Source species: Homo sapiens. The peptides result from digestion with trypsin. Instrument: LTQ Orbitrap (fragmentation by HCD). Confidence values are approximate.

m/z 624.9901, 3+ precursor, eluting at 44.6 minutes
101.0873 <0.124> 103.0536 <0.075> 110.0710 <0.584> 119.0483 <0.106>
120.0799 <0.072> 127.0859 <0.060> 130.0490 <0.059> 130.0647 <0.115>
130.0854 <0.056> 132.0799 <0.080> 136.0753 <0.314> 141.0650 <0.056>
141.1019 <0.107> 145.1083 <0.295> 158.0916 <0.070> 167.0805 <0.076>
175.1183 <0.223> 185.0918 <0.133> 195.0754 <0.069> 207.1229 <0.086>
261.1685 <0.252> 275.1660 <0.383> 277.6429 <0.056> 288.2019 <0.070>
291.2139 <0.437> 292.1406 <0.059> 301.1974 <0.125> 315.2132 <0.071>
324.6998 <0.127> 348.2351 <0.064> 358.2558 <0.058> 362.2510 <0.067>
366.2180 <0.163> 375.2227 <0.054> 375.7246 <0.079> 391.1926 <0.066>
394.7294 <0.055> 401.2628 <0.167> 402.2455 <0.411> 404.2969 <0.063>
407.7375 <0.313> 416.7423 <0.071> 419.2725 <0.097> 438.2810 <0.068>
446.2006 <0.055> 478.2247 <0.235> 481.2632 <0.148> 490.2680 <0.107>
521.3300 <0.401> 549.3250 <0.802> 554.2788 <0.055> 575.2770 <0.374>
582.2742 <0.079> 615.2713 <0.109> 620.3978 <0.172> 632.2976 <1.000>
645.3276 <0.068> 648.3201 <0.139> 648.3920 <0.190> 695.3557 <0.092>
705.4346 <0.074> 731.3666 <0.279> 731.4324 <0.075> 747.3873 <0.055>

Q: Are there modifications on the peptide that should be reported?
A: Yes, list an iTRAQ 4-plex tag on the N-terminus.

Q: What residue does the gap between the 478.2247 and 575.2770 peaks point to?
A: The peaks are 97.0523 apart, matching proline (P) with residue mass 97.0528.

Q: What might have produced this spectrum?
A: (itraq4)-LGPHVTTEYVGPSSER
Conf.: near certain

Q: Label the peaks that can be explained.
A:
immonium H: 110.0710
immonium Y: 136.0753
whole tag: 145.1083
y1-NH3: 158.0916
internal PS-H2O: 167.0805
y1: 175.1183
internal PS: 185.0918
b4²⁺: 275.1660
internal GPH: 292.1406
b2: 315.2132
b5²⁺: 324.6998
b6-H2O²⁺: 366.2180
b6²⁺: 375.2227
y3: 391.1926
b7-H2O²⁺: 416.7423
y4: 478.2247
b8-H2O²⁺: 481.2632
b8²⁺: 490.2680
a4: 521.3300
b4: 549.3250
y5: 575.2770
y6-NH3: 615.2713
a5: 620.3978
y6: 632.2976
b5: 648.3920
y7: 731.3666
b6-H2O: 731.4324